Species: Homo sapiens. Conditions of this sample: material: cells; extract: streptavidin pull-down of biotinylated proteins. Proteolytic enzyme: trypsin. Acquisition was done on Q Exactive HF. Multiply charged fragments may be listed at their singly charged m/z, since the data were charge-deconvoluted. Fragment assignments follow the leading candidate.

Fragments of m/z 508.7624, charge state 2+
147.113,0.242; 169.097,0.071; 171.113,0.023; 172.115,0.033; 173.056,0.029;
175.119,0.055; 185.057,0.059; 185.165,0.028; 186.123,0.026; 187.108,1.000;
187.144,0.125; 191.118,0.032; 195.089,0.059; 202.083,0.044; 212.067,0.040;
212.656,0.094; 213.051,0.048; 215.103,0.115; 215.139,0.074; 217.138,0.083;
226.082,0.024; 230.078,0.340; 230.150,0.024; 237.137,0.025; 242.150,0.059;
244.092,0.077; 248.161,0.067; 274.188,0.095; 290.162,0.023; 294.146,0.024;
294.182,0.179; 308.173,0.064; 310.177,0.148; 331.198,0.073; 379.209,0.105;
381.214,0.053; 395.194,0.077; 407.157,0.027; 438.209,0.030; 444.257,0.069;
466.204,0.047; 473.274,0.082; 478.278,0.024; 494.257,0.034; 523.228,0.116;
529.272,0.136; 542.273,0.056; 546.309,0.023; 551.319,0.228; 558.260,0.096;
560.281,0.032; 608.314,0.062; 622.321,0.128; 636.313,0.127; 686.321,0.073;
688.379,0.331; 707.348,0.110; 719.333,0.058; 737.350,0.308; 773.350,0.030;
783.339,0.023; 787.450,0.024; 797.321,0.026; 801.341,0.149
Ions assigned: 147.113 = y1, 202.083 = a2, 212.067 = b2-H2O, 213.051 = b2-NH3, 230.078 = b2, 242.150 = internal GLA, 308.173 = internal HGL, 310.177 = y2, 379.209 = internal HGLA, 381.214 = y3, 438.209 = a4, 466.204 = b4, 523.228 = b5, 551.319 = y5, 608.314 = a6, 636.313 = b6, 688.379 = y6, 707.348 = b7, 787.450 = y7
Matches:
  DNVHGLAYK: 99%
Formula: C45H69N13O14; Mass error: +1.5 ppm; Share of listed intensity explained: 36%; Protein: G patch domain-containing protein 1 (GPATCH1, Q9BRR8); Residues: 231-239; Order not shown by the fragments: D1-N2